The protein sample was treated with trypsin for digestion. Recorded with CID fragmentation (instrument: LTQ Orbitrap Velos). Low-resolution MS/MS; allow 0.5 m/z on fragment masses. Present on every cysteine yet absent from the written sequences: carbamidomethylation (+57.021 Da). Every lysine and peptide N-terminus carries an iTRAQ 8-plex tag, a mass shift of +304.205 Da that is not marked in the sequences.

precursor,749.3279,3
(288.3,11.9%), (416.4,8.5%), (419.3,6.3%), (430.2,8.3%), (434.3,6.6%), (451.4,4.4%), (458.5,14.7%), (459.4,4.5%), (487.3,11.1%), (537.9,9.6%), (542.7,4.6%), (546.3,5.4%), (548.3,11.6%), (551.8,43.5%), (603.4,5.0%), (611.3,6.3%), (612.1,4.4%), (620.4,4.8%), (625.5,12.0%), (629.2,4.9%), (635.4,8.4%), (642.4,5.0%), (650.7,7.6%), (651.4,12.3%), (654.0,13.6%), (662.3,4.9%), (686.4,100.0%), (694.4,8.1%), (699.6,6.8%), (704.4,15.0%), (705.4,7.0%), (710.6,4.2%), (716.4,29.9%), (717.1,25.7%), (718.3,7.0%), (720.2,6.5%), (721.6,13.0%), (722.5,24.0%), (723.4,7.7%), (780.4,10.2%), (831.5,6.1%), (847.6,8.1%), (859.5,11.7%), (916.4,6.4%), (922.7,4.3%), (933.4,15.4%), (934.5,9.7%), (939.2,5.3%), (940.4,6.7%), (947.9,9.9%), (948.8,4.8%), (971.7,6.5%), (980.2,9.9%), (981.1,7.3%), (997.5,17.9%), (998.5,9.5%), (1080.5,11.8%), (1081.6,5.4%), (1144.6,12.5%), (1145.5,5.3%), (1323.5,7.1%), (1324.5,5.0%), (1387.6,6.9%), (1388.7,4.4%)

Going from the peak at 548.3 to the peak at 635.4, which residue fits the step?
The distance between the peaks is 87.1, which fits the residue mass of serine (S), 87.0.

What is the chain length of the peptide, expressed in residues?
It has 17 residues.

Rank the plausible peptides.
{"NESSHGGEFGCSM(ox)EELR": 0.99}

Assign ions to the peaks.
ion	m/z
y2	288.3
b1	419.3
b5++	430.2
b7++	487.3
y4	546.3
b2	548.3
b8++	551.8
b9++	625.5
b3	635.4
b10++	654.0
y12++	694.4
b4-H2O	704.4
b4	722.5
b4 M+1	723.4
y6	780.4
a5	831.5
b5	859.5
b6	916.4
y7	940.4
b15++	980.2
y8	997.5
y8 M+1	998.5
y9	1144.6
y9 M+1	1145.5
y12	1387.6
y12 M+1	1388.7

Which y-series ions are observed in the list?
y2, y4, y6, y7, y8, y9 and y12.

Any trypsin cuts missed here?
Zero missed sites.

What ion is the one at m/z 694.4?
m/z 694.4 is labelled y12++, which refers to the last 12 residues (GGEFGCSMEELR), charge 2+.

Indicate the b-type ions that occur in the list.
b1, b2, b3, b4, b5, b6, b7, b8, b9, b10 and b15.